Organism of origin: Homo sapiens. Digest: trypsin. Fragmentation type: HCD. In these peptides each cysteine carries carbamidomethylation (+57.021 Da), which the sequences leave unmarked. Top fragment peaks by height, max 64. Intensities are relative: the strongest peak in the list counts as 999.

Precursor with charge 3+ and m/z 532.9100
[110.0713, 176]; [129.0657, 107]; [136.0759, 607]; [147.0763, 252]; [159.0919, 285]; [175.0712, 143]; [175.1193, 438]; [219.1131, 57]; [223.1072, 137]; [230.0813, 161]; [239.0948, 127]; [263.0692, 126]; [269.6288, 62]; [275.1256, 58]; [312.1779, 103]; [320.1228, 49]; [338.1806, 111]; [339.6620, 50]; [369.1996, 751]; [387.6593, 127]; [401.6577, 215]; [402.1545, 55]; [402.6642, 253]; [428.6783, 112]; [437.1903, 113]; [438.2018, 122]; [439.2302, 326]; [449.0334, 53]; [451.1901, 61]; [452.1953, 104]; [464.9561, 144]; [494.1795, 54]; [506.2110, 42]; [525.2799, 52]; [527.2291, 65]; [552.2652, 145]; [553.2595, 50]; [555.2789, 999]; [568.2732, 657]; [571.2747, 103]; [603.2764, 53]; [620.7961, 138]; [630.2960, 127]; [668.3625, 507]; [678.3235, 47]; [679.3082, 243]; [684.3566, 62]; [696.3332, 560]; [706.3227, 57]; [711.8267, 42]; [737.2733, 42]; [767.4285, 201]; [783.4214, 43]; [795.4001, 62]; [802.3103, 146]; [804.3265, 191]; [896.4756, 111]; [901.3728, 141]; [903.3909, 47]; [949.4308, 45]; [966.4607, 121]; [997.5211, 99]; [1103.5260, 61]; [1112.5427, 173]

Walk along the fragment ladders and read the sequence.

The precursor ion at m/z 532.9100 carries charge 3+, so its neutral mass is 1595.708 Da.

For the y series, read from the C-terminus and start from water plus a proton (19.018):
y1 175.1193: +156.1015 = R
y2 312.1779: +137.0586 = H
y3 369.1996: +57.0217 = G
y4 555.2789: +186.0793 = W
y5 668.3625: +113.0836 = L/I
y6 767.4285: +99.0660 = V
y7 896.4756: +129.0471 = E
y8 997.5211: +101.0455 = T
y9 1112.5427: +115.0216 = D
From the final y ion to the full peptide (MH+): 484.17 = a stretch of undetermined residues

Reading, N- to C-terminus: <484.17>DTEVLWGHR (unresolved stretches are given as masses). I and L are not distinguished.

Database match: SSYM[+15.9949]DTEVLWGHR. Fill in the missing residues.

SSYM[+15.9949] weighs 484.163, for the gap of 484.17.
Peptide mass: 1595.704 Da (calculated).

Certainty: 0.99
Peak labels: y4 555.2789; y3 369.1996; immonium Y 136.0759; y5 668.3625; y1 175.1193; immonium W 159.0919; a2 147.0763; y6 767.4285; immonium H 110.0713; y9 1112.5427; b2 175.0712; y10²⁺ 630.2960; internal-M[+15.9949]D 263.0692; y7 896.4756; y2 312.1779; y8 997.5211; parent-NH3³⁺ 527.2291; y4-NH3²⁺ 269.6288; b3-H2O 320.1228; y11²⁺ 711.8267